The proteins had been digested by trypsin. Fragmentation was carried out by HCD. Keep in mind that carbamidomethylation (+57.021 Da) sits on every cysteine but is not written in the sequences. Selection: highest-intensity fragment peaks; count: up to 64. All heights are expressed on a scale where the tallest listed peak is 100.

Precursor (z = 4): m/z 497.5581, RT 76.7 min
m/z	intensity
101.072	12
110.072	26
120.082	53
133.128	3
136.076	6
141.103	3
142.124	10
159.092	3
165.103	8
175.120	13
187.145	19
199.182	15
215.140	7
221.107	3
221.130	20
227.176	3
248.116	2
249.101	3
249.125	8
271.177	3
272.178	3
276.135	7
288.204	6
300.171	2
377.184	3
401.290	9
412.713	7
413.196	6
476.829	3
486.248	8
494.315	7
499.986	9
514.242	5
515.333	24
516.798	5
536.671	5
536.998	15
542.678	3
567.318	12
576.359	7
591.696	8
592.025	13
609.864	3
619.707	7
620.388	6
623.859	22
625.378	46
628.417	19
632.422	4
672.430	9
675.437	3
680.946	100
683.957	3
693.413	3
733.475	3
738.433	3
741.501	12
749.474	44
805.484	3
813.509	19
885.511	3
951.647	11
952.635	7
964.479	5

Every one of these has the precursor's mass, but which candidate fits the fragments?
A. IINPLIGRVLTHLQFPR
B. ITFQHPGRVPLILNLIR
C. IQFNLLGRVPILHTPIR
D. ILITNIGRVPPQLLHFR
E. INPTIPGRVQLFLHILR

B; ITFQHPGRVPLILNLIR.

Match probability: 0.99
Labelled peaks: y12(2+) at 680.946, immonium F at 120.082, y16(3+) at 625.378, y13(2+) at 749.474, immonium H at 110.072, y4 at 515.333, b11(2+) at 623.859, int(TF-28) at 221.130, y5 at 628.417, y14(2+) at 813.509, a2 at 187.145, int(LI-28) at 199.182, y15(3+)+i at 592.025, y1 at 175.120, b10(2+) at 567.318, immonium Q at 101.072, y6 at 741.501, y8 at 951.647, y13(3+) at 499.986, y3 at 401.290, y12-17(2+) at 672.430, y15(3+) at 591.696, int(TF) at 249.125, b2 at 215.140, int(FQ) at 276.135, y2 at 288.204, int(PGRVPL) at 620.388, int(FQH) at 413.196, int(TFQH) at 514.242, y11(2+) at 632.422, int(TFQ) at 377.184, int(LI) at 227.176, y2-17 at 271.177, y14(3+) at 542.678